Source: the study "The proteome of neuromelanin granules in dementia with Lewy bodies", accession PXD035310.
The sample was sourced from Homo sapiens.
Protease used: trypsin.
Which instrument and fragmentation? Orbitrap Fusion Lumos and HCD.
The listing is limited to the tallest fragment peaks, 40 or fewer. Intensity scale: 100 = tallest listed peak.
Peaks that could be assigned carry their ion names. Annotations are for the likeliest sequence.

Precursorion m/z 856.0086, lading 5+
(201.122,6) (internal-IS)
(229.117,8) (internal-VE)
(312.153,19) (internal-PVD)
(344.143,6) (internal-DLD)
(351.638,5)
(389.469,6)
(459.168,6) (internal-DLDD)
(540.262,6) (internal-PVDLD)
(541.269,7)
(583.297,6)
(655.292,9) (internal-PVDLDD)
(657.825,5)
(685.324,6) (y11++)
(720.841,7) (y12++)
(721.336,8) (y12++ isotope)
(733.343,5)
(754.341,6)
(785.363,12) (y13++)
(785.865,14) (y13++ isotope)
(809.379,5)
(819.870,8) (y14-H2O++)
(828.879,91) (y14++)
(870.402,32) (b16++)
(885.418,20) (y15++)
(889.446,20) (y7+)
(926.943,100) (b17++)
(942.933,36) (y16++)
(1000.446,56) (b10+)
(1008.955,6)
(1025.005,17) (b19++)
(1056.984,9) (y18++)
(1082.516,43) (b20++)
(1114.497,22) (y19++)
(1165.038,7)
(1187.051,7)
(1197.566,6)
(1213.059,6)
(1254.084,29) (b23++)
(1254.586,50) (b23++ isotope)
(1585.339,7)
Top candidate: TGEKPN[+0.9840]GSVEPERELDLPVDLDDISEADLDHPDLFQNR (75%); anything else (25%)
Neutral mass: 4275.007 Da